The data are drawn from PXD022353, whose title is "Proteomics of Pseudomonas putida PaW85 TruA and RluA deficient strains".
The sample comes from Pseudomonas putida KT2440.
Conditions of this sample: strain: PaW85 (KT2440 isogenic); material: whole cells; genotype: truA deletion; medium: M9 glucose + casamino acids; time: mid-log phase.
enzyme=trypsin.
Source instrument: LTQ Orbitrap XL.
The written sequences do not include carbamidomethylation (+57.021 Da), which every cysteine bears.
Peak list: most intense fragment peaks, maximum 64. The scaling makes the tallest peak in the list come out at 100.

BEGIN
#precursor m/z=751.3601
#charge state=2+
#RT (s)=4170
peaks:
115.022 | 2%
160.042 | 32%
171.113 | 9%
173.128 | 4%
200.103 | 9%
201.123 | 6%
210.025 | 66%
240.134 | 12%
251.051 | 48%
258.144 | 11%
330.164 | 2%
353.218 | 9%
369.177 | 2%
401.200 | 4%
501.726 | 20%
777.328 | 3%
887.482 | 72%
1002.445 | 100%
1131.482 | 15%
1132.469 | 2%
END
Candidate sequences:
- VASIEPGASAEDAER: 90%
Theoretical neutral mass: 1500.7056 Da
Mass error: +0.0 ppm
Explained intensity: 46%
Bond coverage: 5 of 14
From protein: Formimidoylglutamate deiminase (hutF, Q88CZ3)
Neutral mass: 1500.706 Da
Residues whose order the peaks leave open: V1-A2, P6-A8, S9-R15
Peak assignments: y_10 (1002.445); y_10++ (501.726); y_11 (1131.482); b_3-H2O (240.134); b_3 (258.144); b_4-H2O (353.218); b_2 (171.113); internal-SI (201.123); internal-ASIE (401.200); internal-SI-CO (173.128); y_7 (777.328); internal-SIE (330.164)